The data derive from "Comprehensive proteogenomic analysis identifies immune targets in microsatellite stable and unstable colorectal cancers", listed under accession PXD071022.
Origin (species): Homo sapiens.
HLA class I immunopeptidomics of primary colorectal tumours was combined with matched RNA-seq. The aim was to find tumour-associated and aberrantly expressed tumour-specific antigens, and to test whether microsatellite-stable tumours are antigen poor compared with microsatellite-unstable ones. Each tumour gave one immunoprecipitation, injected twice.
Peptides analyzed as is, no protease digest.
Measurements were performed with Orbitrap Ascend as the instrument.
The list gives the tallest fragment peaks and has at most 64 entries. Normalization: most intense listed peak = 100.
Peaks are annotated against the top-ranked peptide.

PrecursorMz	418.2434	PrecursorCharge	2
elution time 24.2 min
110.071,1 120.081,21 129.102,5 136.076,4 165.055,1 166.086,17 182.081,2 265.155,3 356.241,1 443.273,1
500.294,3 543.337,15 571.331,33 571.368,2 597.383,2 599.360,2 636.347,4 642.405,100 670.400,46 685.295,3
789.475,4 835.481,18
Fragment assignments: 166.086 y1 | 265.155 y2 | 636.347 y6 | 356.241 b3 | 443.273 b4 | 500.294 b5 | 571.331 b6 | 670.400 b7 | 543.337 a6 | 642.405 a7 | 835.481 precursor | 120.081 imm(F)
Match: AKRSGAVF [secure, 99%]
Molecular formula: C37H62N12O10 | Error: +1.3 ppm | Measured neutral mass: 834.472 Da | Stretches of unproven order: A1-K2